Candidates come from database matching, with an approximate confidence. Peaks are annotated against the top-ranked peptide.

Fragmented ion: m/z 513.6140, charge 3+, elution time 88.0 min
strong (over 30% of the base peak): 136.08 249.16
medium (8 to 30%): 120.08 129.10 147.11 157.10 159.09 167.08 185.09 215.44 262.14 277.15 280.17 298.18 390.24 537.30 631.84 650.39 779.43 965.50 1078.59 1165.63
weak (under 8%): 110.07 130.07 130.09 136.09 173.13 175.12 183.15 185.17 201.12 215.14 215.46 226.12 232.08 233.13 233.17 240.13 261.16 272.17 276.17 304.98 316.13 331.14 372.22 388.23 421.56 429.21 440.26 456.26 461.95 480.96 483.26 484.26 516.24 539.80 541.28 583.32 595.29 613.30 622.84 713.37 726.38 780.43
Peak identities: y1 +K = 147.11 | y2 +D = 262.14 | y3 +K = 390.24 | y4 +F = 537.30 | y5 +L = 650.39 | y6 +E = 779.43 | y7 +W = 965.50 | y7^2+ = 483.26 | y8 +L = 1078.59 | y8^2+ = 539.80 | y9 +S = 1165.63 | y9^2+ = 583.32 | y10^2+ +P = 631.84 | y10^3+ = 421.56 | y11^2+ +Y = 713.37 | b2 +IY = 277.15 | y1-H2O = 129.10 | y1-NH3 = 130.09 | y3-H2O = 372.22 | y10-H2O^2+ = 622.84 | a2 = 249.16 | internal PS-CO = 157.10 | internal PS-H2O = 167.08 | internal SL-CO = 173.13 | internal PS = 185.09 | internal SL = 201.12 | internal LF-CO = 233.17 | internal LF = 261.16 | internal FK = 276.17 | internal PSL-H2O = 280.17 | internal PSL = 298.18 | internal WE = 316.13 | internal LWE = 429.21 | internal PSLW = 484.26 | internal SLWE = 516.24 | internal PSLWE = 613.30 | internal PSLWEL = 726.38 | immonium F = 120.08 | immonium Y = 136.08 | immonium W = 159.09
Matches:
* IYPSLWELFKDK, 99%
Formula: C76H111N15O19
Theoretical neutral mass: 1537.8181 Da
Precursor error: +1.4 ppm
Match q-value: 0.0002
Residues whose order the peaks leave open: none

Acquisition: The protease used was trypsin. Mass spectrometer: Q Exactive HF-X. Fragmentation method: HCD.